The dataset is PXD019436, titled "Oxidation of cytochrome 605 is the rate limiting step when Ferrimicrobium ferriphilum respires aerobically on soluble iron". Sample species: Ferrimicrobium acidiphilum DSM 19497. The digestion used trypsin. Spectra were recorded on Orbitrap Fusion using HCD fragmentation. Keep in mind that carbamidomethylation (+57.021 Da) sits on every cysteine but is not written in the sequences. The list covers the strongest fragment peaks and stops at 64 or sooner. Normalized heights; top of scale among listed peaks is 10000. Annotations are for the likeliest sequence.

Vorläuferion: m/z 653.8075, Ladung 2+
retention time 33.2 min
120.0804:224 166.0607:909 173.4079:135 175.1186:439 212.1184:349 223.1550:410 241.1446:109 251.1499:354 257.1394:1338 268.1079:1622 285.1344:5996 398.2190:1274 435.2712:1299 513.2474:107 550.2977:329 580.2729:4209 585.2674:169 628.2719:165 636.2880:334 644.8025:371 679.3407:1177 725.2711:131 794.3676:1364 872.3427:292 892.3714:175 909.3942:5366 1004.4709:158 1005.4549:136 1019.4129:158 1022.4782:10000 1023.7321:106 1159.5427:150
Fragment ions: y1 (175.12) | y3 (435.27) | y4 (550.30) | y5 (679.34) | y6 (794.37) | y7 (909.39) | y8 (1022.48) | y9 (1159.54) | y9^2+ (580.27) | b2 (285.13) | b3 (398.22) | b4 (513.25) | b5 (628.27) | b7 (872.34) | b8 (1019.41) | y7-NH3 (892.37) | y8-H2O (1004.47) | y8-NH3 (1005.45) | a2 (257.14) | prec-H2O^2+ (644.80) | int(HI-CO) (223.16) | int(HI) (251.15) | immonium F (120.08)
Match: FHIDDEDFLR [0.99]
Elemental formula: C59H83N15O19; Share of listed intensity explained: 90%; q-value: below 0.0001; Species: Ferrimicrobium acidiphilum; Precursor neutral mass: 1305.600 Da; Cleavage: one end was not made by the enzyme; Order taken from the database: none